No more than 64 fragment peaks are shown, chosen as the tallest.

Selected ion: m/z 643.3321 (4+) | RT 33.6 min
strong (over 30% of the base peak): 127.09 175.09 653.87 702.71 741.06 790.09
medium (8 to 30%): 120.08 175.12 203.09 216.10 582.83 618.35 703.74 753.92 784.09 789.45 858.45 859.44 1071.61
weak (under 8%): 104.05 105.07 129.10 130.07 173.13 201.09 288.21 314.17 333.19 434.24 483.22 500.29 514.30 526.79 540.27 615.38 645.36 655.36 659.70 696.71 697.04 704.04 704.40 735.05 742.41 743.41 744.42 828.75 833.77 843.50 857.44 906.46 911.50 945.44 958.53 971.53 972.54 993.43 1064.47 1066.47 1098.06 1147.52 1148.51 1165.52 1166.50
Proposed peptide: AMFDERGWATVAALQLRNPMHR, near certain, 99%
Molecular formula: C112H176N36O30S2
Calculated monoisotopic mass: 2569.2795 Da
Precursor mass error: +7.7 ppm
Share of listed intensity explained: 62%
Backbone bonds with an ion: 13 of 21
Precursor neutral mass: 2569.299 Da
Peaks accounted for: y1 = 175.12, y4 = 540.27, y9++ = 582.83, y10++ = 618.35, y11++ = 653.87, y13++ = 753.92, y14++ = 789.45, y17+++ = 659.70, y18+++ = 702.71, y19+++ = 741.06, y20+++ = 790.09, y21+++ = 833.77, b2 = 203.09, b8 = 993.43, b9 = 1064.47, b10 = 1165.52, y11-NH3++ = 645.36, b10-H2O = 1147.52, a2 = 175.09, Imm-M = 104.05, Imm-F = 120.08, b10-H2O isotope = 1148.51
Looks chimeric with: EALIDEIPDIR/2 at m/z 642.35, with b2 = 201.09, y2 = 288.21, b3 = 314.17, y4 = 500.29, y6 = 742.41, y7 = 857.44

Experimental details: Sample details: material: cells; genotype: wild type; treatment: electron donor: ethanol; dose: 20 mM; medium: sulfate basal medium with cobalt and vitamin B12; time: mid-exponential phase. Protease for the digest: trypsin. Instrument = Orbitrap Exploris 480; fragmentation = HCD.